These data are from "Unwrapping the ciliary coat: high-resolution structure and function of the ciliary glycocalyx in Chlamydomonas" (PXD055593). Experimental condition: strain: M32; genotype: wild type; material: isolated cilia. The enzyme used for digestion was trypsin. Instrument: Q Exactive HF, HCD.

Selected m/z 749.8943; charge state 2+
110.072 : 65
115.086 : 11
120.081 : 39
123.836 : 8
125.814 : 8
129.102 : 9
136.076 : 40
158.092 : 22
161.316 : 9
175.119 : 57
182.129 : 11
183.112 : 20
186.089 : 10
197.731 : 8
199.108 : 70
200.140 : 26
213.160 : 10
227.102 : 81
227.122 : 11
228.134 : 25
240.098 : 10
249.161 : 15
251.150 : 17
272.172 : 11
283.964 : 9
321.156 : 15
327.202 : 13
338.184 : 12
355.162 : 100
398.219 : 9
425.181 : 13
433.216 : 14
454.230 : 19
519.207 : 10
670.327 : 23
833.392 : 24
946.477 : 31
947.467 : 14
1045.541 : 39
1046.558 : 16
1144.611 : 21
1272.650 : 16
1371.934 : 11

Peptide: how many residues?
12 amino acid residues.

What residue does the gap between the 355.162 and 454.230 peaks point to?
The difference is 99.068, which corresponds to valine (V), residue mass 99.068.

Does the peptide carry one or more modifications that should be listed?
No, none.

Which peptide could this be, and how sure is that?
PEQVVLYFNAYR
Assignment confidence: secure
Not ruled out: none close

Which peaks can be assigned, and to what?
175.119 [y1], 338.184 [y2], 670.327 [y5], 833.392 [y6], 946.477 [y7], 1045.541 [y8], 1144.611 [y9], 227.102 [b2], 355.162 [b3], 454.230 [b4], 158.092 [y1-17], 321.156 [y2-17], 199.108 [a2], 200.140 [internal QV-28], 213.160 [internal VL], 228.134 [internal QV], 327.202 [internal QVV], 425.181 [internal YFN], 120.081 [imm(F)], 136.076 [imm(Y)]

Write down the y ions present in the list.
y1, y2, y5, y6, y7, y8 and y9.

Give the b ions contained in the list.
b2, b3 and b4.

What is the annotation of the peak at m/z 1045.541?
m/z: 1045.541 | Ion: y8 | Description: the last 8 residues (VLYFNAYR), charge 1+

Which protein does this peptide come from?
Flagellar associated protein (CHLRE_02g081050v5, A0A2K3E0J7), residues 270 to 281.